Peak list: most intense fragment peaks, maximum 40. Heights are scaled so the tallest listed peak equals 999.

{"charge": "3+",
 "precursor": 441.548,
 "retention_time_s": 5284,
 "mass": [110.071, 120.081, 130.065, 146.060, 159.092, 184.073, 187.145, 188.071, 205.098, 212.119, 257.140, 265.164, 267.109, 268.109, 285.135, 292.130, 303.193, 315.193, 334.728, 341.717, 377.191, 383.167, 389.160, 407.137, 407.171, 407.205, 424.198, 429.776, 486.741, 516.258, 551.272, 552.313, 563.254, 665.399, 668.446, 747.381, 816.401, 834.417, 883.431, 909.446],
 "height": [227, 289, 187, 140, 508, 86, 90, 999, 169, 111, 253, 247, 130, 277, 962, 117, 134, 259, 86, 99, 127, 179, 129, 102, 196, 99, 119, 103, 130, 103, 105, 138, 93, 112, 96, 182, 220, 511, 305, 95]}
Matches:
- FHFDGSRIASW (prob. 90%)
Modified residues: none; Formula: C62H83N17O16; Calculated mass: 1321.6204 Da; Matched intensity: 32%; Bonds covered: 4 of 10; Precursor neutral mass: 1321.622 Da; Residues whose order the peaks leave open: F1-H2, F3-R7, I8-A9
Annotated peaks:
285.135  b2
159.092  Imm-W
120.081  Imm-F
257.140  a2
110.071  Imm-H
205.098  y1
424.198  b7++
292.130  y2
516.258  b9++

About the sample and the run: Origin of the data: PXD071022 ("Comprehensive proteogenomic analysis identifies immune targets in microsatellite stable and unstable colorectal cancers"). Biological source: Homo sapiens. Digestion enzyme: none used. The instrument was Orbitrap Ascend.